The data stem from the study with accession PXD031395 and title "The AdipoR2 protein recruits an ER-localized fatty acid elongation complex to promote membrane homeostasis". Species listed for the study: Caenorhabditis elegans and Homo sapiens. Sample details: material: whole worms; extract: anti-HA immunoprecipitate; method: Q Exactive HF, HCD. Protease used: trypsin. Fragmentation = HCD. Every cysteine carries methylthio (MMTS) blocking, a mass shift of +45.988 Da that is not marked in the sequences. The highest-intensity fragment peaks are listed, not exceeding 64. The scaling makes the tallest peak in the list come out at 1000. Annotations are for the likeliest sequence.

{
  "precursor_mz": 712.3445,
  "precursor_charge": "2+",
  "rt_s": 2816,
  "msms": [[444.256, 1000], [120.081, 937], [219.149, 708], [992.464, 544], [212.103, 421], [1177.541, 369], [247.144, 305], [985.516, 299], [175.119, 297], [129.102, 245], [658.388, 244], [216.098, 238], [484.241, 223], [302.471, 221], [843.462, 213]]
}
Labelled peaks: 175.119 -> y1, 444.256 -> y4, 658.388 -> y6, 843.462 -> y8, 992.464 -> y9, 1177.541 -> y11, 247.144 -> b2, 219.149 -> a2, 120.081 -> immonium F
Hits:
1. FVGQCGQTIPATR	almost certain
Modified residues: only the fixed ones
Molecular formula: C60H98N18O18S2
Calculated mass: 1422.6748 Da
Error: -0.2 ppm
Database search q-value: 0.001
From protein: DUF19 domain-containing protein (CELE_T19B10.2, Q22562)
Taxon: Caenorhabditis elegans
Neutral mass: 1422.674 Da
Residues whose order the peaks leave open: F1-V2, G3-Q4, G6-Q7, T8-I9, P10-T12